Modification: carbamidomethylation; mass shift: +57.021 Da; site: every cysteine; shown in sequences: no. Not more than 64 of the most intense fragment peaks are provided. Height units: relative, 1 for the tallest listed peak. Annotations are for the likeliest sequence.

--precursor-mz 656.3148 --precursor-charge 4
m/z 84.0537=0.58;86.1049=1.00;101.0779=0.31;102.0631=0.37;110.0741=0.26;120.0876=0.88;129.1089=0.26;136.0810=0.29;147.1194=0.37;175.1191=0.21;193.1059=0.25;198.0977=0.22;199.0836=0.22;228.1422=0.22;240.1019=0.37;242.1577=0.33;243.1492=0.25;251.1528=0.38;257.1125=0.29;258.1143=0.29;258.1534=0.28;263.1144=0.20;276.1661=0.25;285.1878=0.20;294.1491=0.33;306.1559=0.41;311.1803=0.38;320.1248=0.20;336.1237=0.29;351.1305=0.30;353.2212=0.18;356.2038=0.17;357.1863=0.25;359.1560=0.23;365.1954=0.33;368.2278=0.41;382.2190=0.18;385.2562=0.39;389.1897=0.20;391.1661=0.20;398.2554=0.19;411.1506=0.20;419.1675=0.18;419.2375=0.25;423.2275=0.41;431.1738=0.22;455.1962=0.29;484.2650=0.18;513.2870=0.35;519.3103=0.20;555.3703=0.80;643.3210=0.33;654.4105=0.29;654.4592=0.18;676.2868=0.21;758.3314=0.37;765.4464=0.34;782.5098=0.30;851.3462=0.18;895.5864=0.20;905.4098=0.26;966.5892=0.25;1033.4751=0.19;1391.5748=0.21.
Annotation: 423.2275 y3, 311.1803 b3-H2O, 147.1194 y1, 758.3314 y6, 242.1577 b2, 643.3210 y5, 258.1534 y2-H2O, 905.4098 y7, 276.1661 y2, 1391.5748 y11, 1033.4751 y8, 382.2190 b4-H2O
Putative peptide: LQSAFLENLSQTEQQFDGYFEK, 0.90
Modified residues: none; Molecular formula: C118H172N28O40; Cleavages seen: 9 of 21; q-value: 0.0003; Neutral mass: 2621.230 Da; Order taken from the database: L1-Q2, S3-Q11, T12-Q14, G18-Y19

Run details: Experimental condition: organism: Helicobacter pylori. Cleaved with trypsin.